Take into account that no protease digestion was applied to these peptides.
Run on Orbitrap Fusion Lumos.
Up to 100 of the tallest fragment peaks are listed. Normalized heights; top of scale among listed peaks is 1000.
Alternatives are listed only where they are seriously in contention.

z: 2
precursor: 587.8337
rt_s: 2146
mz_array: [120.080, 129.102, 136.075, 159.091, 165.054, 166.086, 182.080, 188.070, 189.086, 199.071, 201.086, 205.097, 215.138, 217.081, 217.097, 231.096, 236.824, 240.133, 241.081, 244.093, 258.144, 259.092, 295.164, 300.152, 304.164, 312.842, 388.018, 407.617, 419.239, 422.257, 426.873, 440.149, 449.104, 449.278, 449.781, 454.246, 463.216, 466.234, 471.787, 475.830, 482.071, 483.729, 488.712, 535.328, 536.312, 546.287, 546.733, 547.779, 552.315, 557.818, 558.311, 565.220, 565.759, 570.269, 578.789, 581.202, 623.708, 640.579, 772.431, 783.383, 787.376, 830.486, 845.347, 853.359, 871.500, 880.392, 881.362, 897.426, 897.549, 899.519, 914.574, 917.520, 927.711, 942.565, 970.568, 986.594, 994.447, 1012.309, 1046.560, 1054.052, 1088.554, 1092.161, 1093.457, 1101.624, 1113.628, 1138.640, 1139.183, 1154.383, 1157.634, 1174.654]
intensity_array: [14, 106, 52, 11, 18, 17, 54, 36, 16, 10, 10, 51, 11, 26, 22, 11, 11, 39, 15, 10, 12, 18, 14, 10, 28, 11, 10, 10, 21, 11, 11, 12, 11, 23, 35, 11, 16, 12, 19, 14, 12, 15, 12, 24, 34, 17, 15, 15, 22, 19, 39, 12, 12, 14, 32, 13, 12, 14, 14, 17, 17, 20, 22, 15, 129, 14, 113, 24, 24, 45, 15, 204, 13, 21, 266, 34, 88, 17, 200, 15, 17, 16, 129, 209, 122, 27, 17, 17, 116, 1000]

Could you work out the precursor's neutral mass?
1173.653 Da, which is the difference m/z − 1.00728 multiplied by 2.

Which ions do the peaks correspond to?
205.097 -> y1, 304.164 -> y2, 830.486 -> y7, 917.520 -> y8, 1046.560 -> y9, 258.144 -> b2, 772.431 -> b7, 871.500 -> b8, 970.568 -> b9, 240.133 -> b2-18, 1174.654 -> p, 159.091 -> immonium W

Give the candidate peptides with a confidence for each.
- KESTARVVVW (confidence 0.99)

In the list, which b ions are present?
b2, b7, b8 and b9.